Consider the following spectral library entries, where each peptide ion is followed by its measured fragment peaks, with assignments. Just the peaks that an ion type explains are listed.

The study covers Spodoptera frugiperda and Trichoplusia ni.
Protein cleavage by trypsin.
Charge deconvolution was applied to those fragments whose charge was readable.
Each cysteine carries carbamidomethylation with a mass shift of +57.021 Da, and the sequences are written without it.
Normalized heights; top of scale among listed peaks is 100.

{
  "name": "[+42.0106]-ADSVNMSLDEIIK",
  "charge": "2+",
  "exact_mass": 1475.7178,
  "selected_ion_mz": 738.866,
  "ms2": [[129.102, 3, "y1-H2O"], [130.086, 3, "y1-NH3"], [147.113, 10, "y1"], [159.113, 3, "internal SV-CO"], [187.107, 2, "internal SV"], [215.140, 3, "internal EI-CO"], [229.082, 27, "b2"], [243.133, 3, "internal EI"], [245.079, 3, "internal DE"], [246.091, 2, "internal NM"], [260.199, 12, "y2"], [288.119, 17, "a3"], [298.104, 89, "b3-H2O"], [301.151, 3, "internal SVN"], [316.114, 28, "b3"], [316.151, 3, "internal SLD"], [358.160, 4, "internal LDE"], [373.283, 7, "y3"], [397.172, 38, "b4-H2O"], [415.181, 19, "b4"], [445.193, 8, "internal SLDE"], [502.324, 10, "y4"], [617.355, 11, "y5"], [660.268, 2, "b6"], [730.437, 11, "y6"], [817.469, 55, "y7"], [948.506, 34, "y8"], [1045.518, 23, "y9-NH3"], [1062.550, 100, "y9"], [1161.610, 11, "y10"]]
}
Reliability: 0.99